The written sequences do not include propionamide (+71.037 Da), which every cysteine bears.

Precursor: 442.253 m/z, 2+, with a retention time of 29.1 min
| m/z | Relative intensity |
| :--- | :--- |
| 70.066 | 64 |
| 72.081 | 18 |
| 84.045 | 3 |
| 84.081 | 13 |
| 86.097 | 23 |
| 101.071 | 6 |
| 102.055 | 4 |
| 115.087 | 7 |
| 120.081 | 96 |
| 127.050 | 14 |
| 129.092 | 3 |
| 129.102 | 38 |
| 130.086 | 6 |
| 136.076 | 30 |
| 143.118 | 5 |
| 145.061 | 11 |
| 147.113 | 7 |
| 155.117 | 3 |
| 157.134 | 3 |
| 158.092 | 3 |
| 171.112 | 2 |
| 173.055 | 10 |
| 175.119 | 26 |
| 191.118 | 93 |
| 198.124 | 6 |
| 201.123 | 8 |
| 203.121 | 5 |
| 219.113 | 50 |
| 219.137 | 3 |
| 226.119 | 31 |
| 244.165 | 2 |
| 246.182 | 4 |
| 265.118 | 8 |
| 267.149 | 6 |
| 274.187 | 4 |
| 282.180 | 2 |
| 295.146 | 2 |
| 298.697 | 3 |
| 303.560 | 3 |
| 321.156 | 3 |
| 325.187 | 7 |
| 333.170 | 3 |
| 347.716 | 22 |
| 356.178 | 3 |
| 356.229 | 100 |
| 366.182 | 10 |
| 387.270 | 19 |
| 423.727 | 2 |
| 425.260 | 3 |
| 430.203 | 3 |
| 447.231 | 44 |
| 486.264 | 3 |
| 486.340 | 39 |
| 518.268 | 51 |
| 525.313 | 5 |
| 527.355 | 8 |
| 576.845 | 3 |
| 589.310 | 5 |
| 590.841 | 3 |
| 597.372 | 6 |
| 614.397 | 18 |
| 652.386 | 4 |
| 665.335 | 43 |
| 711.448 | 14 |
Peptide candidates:
#1 GDPQVLVR [secure]
Modified residues: none
Share of listed intensity explained: 37%
Cleavages seen: 6 of 7
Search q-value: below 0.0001
Species: Bos taurus
Annotated peaks: 175.119 [y1 +R] | 274.187 [y2 +V] | 387.270 [y3 +L] | 486.340 [y4 +V] | 614.397 [y5 +Q] | 711.448 [y6 +P] | 356.229 [y6^2+] | 173.055 [b2 +GD] | 158.092 [y1-NH3] | 597.372 [y5-NH3] | 347.716 [y6-NH3^2+] | 145.061 [a2] | 325.187 [int. PQV] | 70.066 [immonium P] | 72.081 [immonium V] | 84.045 [immonium Q-NH3] | 86.097 [immonium L/I] | 101.071 [immonium Q]
Likely also present: AFFAGSQR/2 at m/z 442.22, with 219.113 [b2] | 366.182 [b3] | 447.231 [y4] | 518.268 [y5] | 665.335 [y6]

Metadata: The sample derives from Bos taurus. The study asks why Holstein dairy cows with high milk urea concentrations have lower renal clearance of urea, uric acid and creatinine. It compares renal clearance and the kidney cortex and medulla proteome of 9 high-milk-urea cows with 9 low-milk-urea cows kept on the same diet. The sample: strain: German Holstein; material: kidney cortex and medulla; medium: total mixed ration, 15% crude protein. The protease used was trypsin. Spectra from Q Exactive HF.